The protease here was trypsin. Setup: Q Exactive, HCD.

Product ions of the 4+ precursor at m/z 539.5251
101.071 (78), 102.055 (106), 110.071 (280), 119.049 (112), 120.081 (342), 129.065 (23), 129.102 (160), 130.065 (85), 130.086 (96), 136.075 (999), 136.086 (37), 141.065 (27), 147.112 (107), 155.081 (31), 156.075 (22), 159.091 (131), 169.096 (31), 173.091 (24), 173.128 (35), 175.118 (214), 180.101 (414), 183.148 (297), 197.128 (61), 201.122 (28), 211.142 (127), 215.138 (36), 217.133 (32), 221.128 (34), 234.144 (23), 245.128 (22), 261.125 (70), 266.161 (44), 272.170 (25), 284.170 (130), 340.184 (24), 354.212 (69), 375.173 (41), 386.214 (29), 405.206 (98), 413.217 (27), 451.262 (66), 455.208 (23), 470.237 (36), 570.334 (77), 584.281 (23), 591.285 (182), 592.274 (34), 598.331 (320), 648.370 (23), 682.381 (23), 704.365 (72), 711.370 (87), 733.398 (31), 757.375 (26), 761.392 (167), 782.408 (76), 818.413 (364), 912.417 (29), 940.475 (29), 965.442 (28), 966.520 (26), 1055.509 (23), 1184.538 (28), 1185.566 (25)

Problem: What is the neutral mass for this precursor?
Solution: It comes to 2154.071 Da, via (m/z − 1.00728) × 4.

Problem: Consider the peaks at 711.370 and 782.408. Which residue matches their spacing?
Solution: Spacing 71.038 -> alanine (A), residue mass 71.037.

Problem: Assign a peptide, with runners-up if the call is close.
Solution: KGPAPFYPLEDGTAGEQLHK [0.99]

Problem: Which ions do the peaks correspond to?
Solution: 136.075 = Imm-Y, 120.081 = Imm-F, 598.331 = b6, 183.148 = PL-CO internal, 110.071 = Imm-H, 761.392 = b7, 129.102 = y1-H2O, 284.170 = y2, 211.142 = PL internal, 147.112 = y1, 102.055 = Imm-E, 130.086 = y1-NH3, 711.370 = y6, 101.071 = Imm-Q, 570.334 = a6, 782.408 = y7, 354.212 = b4, 451.262 = b5, 266.161 = y2-H2O, 217.133 = b5-H2O^2, 733.398 = a7, 169.096 = b2-NH3, 155.081 = GP internal, 940.475 = y9, 1184.538 = y11, 413.217 = PAPF internal, 173.091 = TA internal, 340.184 = PLE internal, 1055.509 = y10, 455.208 = PLED internal, 129.065 = AG internal, 245.128 = PF internal

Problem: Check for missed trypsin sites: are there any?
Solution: Yes: after K1 (1 in all).

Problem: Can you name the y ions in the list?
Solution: y1, y2, y6, y7, y9, y10 and y11.

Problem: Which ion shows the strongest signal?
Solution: mz=136.075; ion=Imm-Y; description=the immonium ion of tyrosine

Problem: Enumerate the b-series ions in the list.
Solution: b4, b5, b6 and b7.